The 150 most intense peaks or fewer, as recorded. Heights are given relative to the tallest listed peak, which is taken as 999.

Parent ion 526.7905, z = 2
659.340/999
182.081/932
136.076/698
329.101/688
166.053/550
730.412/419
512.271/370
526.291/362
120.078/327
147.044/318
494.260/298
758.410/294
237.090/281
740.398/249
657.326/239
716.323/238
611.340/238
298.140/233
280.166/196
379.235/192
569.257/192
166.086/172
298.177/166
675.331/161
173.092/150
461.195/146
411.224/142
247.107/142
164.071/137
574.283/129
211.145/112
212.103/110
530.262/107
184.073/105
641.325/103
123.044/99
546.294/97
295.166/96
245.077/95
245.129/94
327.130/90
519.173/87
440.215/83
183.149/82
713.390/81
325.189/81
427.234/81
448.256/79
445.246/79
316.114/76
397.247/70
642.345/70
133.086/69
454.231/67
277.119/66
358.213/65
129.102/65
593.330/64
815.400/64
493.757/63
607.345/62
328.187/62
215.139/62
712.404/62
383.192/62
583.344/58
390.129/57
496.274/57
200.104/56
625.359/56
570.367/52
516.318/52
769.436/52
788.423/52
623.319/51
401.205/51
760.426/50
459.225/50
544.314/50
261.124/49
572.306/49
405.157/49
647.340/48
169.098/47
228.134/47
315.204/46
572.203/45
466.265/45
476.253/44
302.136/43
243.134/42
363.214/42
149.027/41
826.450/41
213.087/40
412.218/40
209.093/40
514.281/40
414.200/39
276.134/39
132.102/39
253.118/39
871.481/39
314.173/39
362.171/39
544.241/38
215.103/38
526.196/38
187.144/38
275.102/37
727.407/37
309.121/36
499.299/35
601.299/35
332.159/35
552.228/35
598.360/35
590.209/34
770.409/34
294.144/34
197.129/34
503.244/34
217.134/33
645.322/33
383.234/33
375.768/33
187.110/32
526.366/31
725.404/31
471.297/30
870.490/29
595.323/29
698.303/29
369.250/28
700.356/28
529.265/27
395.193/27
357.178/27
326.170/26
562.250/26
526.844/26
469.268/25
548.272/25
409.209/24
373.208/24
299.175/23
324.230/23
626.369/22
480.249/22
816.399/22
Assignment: FPLSVDVIY (firm, 99%)
Elemental formula: C52H77N9O14 | Theoretical neutral mass: 1051.5590 Da | Cleavages seen: 7 of 8 | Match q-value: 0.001 | Source protein: Sacsin (SACS, Q9NZJ4) | Species: Homo sapiens | Measured neutral mass: 1051.566 Da | Residues whose order the peaks leave open: F1-P2
Ions assigned: 659.340 (b(6)), 182.081 (y(1)), 136.076 (imm Y), 730.412 (a(7)), 512.271 (internal-PLSVD), 758.410 (b(7)), 740.398 (b(7)-H2O), 611.340 (internal-PLSVDV), 280.166 (internal-PLS-H2O), 298.177 (internal-PLS), 164.071 (y(1)-H2O), 641.325 (b(6)-H2O), 295.166 (y(2)), 245.129 (b(2)), 427.234 (b(4)-H2O), 445.246 (b(4)), 397.247 (internal-PLSV), 358.213 (b(3)), 328.187 (internal-DVI), 516.318 (a(5)), 401.205 (internal-SVDV), 544.314 (b(5)), 302.136 (internal-SVD), 314.173 (internal-VDV), 217.134 (a(2))
Likely interfering peptide: DPNLEFVAM(ox)/2 at m/z 526.25, with 166.053 (y(1)), 213.087 (b(2)), 237.090 (y(2)), 327.130 (b(3)), 440.215 (b(4)), 569.257 (b(5)), 716.323 (b(6)), 815.400 (b(7))

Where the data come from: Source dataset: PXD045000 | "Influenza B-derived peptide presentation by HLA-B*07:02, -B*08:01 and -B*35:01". Source species: Homo sapiens. Recorded for this sample: strain: C1R.B*35:01; material: B-lymphoblastoid cells; genotype: transfected with HLA-B*35:01; treatment: uninfected; extract: HLA class I peptides immunopurified with W6/32 antibody; fraction: pool 6. The peptides were measured without protease digestion. Tandem mass spectra were obtained on Q Exactive.